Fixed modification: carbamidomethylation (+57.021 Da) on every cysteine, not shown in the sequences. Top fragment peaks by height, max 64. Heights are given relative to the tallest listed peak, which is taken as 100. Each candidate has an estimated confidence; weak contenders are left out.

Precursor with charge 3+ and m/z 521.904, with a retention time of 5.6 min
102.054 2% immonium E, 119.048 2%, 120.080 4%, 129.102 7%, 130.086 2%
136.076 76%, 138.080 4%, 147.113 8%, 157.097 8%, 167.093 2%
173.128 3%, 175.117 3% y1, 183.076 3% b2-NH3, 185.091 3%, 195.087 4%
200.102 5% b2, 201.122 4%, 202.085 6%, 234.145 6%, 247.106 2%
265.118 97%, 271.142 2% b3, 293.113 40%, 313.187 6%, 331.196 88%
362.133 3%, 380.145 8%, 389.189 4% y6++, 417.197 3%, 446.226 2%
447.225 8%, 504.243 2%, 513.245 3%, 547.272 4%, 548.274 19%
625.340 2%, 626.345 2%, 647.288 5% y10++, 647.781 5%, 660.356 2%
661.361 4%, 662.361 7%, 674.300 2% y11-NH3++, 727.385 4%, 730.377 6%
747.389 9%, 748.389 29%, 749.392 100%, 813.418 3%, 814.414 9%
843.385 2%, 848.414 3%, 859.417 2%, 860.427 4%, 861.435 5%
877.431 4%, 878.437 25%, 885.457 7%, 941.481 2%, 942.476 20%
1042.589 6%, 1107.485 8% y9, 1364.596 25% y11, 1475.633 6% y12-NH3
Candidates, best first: {"AQAWSQDMAEDRR": "90%"}
Modifications: none
Monoisotopic mass: 1562.6896 Da
Bond coverage: 5 of 12
Observed mass: 1562.690 Da

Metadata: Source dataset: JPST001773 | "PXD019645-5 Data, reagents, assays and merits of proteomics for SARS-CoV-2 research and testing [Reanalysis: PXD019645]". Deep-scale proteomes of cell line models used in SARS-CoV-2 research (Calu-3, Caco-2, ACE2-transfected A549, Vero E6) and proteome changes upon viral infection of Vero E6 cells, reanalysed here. Digestion of the proteins employed trypsin. The mass spectrometer used for acquisition was Orbitrap Fusion Lumos.